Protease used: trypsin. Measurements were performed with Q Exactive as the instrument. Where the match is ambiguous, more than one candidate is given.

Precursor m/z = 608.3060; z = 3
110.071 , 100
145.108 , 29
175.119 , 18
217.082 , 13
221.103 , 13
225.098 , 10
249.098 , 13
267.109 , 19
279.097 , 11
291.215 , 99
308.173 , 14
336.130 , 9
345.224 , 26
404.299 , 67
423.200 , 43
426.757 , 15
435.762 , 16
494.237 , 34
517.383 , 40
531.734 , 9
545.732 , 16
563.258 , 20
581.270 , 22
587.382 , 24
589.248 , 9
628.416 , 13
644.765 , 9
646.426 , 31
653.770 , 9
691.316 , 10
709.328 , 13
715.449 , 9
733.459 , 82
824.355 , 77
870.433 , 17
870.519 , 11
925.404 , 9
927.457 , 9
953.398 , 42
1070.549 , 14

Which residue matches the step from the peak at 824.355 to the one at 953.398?
Spacing 129.043 -> glutamate (E), residue mass 129.043.

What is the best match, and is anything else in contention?
* [iTRAQ4plex]-YDASQDEHSELLK[iTRAQ4plex] 0.99

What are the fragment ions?
y1 = 291.215, y2 = 404.299, y3 = 517.383, y4 = 646.426, y5 = 733.459, y6 = 870.519, y6++ = 435.762, b1 = 308.173, b2 = 423.200, b3 = 494.237, b4 = 581.270, b5 = 709.328, b6 = 824.355, b7 = 953.398, b8++ = 545.732, b9++ = 589.248, b10++ = 653.770, y4-H2O = 628.416, y5-H2O = 715.449, y6-H2O++ = 426.757, b4-H2O = 563.258, b5-H2O = 691.316, b10-H2O++ = 644.765, a7 = 925.404, int(SE) = 217.082, int(HS) = 225.098, int(EH-H2O) = 249.098, int(EH) = 267.109, imm. H = 110.071, tag ion = 145.108

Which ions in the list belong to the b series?
b1, b2, b3, b4, b5, b6, b7, b8, b9 and b10.

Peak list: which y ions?
y1, y2, y3, y4, y5 and y6.

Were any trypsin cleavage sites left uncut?
Missed sites: 0.